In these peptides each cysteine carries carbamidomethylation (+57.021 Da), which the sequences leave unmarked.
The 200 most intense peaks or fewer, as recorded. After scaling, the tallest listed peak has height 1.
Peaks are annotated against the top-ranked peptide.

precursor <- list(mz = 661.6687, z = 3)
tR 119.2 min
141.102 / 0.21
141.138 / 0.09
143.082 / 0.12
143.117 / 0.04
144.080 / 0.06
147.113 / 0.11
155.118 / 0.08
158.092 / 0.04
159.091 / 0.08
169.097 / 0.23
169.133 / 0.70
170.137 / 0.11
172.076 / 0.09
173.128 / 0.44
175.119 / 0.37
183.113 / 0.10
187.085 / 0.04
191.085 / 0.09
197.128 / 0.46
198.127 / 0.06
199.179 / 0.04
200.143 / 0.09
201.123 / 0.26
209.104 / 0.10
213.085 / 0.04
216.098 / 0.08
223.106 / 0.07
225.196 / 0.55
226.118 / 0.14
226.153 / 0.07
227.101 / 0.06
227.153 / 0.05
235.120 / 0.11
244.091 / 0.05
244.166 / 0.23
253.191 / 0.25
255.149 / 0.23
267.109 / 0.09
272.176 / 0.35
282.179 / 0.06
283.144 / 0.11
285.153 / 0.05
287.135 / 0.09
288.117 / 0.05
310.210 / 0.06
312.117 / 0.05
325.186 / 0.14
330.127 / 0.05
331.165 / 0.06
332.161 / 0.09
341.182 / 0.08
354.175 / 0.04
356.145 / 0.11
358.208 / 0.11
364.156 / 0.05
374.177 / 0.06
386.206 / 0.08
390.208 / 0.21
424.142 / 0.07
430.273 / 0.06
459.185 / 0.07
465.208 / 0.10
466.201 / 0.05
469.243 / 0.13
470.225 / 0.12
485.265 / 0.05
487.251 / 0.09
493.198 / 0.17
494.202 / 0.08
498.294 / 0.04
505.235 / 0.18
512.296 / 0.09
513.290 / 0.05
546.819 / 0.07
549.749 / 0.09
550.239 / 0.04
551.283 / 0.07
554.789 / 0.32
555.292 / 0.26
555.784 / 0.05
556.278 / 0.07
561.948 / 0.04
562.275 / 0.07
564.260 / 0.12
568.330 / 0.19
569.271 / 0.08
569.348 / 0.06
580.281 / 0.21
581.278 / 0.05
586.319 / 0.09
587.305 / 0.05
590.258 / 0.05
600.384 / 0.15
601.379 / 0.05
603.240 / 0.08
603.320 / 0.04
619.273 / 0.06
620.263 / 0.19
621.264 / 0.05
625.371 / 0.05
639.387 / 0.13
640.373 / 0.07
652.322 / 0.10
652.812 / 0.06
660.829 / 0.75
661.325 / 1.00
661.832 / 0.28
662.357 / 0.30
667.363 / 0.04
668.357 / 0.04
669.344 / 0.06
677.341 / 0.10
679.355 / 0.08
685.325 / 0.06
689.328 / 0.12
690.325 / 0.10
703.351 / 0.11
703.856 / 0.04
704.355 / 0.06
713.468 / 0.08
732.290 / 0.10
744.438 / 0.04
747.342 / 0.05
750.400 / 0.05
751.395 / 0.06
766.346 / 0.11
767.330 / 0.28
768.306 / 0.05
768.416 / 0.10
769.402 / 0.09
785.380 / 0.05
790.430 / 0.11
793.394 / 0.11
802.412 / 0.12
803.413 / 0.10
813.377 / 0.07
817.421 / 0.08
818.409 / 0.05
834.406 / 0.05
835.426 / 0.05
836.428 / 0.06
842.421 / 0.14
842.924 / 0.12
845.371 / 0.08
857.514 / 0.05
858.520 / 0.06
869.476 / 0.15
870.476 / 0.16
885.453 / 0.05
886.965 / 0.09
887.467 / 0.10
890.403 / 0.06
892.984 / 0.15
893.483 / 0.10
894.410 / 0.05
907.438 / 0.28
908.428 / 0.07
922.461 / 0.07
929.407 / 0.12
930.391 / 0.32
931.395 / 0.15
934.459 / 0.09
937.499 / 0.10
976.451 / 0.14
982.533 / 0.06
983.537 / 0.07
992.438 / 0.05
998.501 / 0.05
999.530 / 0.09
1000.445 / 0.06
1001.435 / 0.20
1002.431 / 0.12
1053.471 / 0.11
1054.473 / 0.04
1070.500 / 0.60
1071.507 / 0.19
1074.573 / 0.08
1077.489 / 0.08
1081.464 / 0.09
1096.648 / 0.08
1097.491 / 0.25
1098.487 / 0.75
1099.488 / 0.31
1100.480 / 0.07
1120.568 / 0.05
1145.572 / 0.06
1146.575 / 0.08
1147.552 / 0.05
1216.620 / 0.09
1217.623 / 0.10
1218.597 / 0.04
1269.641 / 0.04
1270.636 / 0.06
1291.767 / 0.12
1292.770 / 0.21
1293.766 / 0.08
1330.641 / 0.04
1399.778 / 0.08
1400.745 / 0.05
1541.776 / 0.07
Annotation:
175.119,y1
390.208,y3
505.235,y4
620.263,y5
767.330,y6
930.391,y7
1001.435,y8
1098.487,y9
549.749,y9(2+)
201.123,b2
487.251,b5
586.319,b6
158.092,y1-NH3
603.240,y5-NH3
1081.464,y9-NH3
183.113,b2-H2O
469.243,b5-H2O
470.225,b5-NH3
668.357,b7-NH3
768.416,b8-H2O
769.402,b8-NH3
173.128,a2
285.153,internal NAV
287.135,internal TNA
332.161,internal PAY
386.206,internal VTNA
621.264,y5 isotope
931.395,y7 isotope
1002.431,y8 isotope
1099.488,y9 isotope
Hits:
1. TVTNAVVTVPAYFN(+0.98)DSQR | 0.75
Measured neutral mass: 1981.984 Da

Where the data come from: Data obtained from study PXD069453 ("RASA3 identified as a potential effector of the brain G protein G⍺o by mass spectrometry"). Organism: Mus musculus. Experimental condition: material: whole brain lysate immunoprecipitate; treatment: anti-Gαo IP, GDP; dose: 100 µM nucleotide; extract: gel plug in-gel tryptic digest. Digestion was done with trypsin. The measurements were made on Q Exactive Plus.